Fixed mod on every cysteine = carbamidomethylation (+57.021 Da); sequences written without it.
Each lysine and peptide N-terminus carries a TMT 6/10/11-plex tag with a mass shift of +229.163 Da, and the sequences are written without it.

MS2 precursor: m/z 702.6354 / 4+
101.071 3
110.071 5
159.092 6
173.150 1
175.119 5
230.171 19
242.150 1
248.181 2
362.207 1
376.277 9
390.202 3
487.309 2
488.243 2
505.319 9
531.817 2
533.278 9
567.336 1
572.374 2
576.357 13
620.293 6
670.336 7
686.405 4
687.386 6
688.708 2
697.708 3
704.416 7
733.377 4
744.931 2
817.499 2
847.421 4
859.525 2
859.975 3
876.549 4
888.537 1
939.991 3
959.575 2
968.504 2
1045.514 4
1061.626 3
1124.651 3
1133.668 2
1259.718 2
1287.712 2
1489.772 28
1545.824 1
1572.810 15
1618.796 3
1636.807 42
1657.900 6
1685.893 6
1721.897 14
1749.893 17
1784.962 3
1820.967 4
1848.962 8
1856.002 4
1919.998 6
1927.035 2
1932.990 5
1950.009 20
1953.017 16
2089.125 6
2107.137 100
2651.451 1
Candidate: STDHPKYSDM(+15.99)IVAAIQAEK
Chance of being right: 0.99
PTMs: oxidation on M10; Monoisotopic mass: 2806.5144 Da; Error: -0.7 ppm; Matched intensity: 54%; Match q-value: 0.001; Source protein: Histone H1.0 (H1-0, P07305); Protein positions: 22-40; Species: Homo sapiens; Neutral mass: 2806.512 Da
Peak labels: 101.071 = Imm-Q, 110.071 = Imm-H, 230.171 = intact tag, 242.150 = int VAA, 376.277 = y1, 487.309 = y2-H2O, 505.319 = y2, 533.278 = b3, 576.357 = y3, 670.336 = b4, 686.405 = y4-H2O, 687.386 = y4-NH3, 704.416 = y4, 817.499 = y5, 888.537 = y6, 959.575 = y7, 1124.651 = b6, 1259.718 = a7, 1287.712 = b7, 1489.772 = b9, 1572.810 = b10-CH4SO, 1618.796 = b10-H2O, 1636.807 = b10, 1685.893 = b11-CH4SO, 1721.897 = a11, 1749.893 = b11, 1784.962 = b12-CH4SO, 1820.967 = a12, 1848.962 = b12, 1856.002 = b13-CH4SO, 1919.998 = b13, 1927.035 = b14-CH4SO

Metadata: The sample material stems from Homo sapiens. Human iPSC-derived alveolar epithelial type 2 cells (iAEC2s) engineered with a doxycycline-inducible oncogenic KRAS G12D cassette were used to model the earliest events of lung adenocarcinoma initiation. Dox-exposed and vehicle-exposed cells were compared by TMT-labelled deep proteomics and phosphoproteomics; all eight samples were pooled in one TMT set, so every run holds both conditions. Recorded for this sample: strain: iPSC line with NKX2-1 GFP and SFTPC tdTomato reporters; material: iPSC-derived alveolar epithelial type 2 cells; genotype: doxycycline-inducible KRAS G12D in AAVS1; extract: whole proteome; tmt mix: doxycycline vs vehicle. Peptides were produced with trypsin as the protease. Run on Q Exactive HF-X. Note that fragments of known charge are reported as if singly charged.